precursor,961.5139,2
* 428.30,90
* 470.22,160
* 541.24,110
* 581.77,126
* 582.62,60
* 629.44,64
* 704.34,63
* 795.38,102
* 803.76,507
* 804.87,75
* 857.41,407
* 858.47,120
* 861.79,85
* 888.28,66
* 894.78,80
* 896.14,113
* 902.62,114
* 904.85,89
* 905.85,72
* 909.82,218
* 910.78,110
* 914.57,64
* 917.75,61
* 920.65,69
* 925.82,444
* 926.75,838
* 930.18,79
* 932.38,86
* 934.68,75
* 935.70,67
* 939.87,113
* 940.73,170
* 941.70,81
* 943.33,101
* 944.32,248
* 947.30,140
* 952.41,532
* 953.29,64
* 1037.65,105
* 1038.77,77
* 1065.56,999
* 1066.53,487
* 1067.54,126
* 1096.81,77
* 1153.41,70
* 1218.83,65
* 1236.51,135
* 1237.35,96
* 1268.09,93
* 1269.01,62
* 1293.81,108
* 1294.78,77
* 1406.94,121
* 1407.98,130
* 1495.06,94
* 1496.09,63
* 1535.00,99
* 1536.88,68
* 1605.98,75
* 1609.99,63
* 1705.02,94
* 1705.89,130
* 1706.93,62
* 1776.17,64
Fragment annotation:
- 428.30: b3
- 581.77: b9++
- 629.44: y6
- 704.34: b5
- 803.76: b13++
- 857.41: y8
- 858.47: y8 iso1
- 934.68: b7-H2O
- 1037.65: a8
- 1065.56: b8
- 1066.53: b8 iso1
- 1218.83: y11
- 1293.81: b10
- 1294.78: b10 iso1
- 1406.94: b11
- 1407.98: b11 iso1
- 1495.06: y13
- 1496.09: y13 iso1
- 1535.00: b12
- 1605.98: b13
- 1609.99: y14
- 1705.02: b14
- 1776.17: b15
Best match: (cam)-RVDFETFLPMLQAVAK
Chance of being right: 0.30
Other candidates: RVD(cam)FETFLPMLQAVAK 0.30
Too few site-determining ions to place the modification firmly.
Neutral mass: 1921.013 Da

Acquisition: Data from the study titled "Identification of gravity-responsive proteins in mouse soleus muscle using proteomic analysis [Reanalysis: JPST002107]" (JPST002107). Species sampled: Mus musculus. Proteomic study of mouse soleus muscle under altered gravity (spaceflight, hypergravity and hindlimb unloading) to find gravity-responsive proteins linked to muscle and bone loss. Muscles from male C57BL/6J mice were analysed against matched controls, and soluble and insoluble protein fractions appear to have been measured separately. Experimental condition: strain: C57BL/6J; material: soleus muscle; treatment: hypergravity. The proteins underwent trypsin digestion. Instrument = LTQ Orbitrap Elite. The fragment scans are low resolution (about ±0.5 m/z).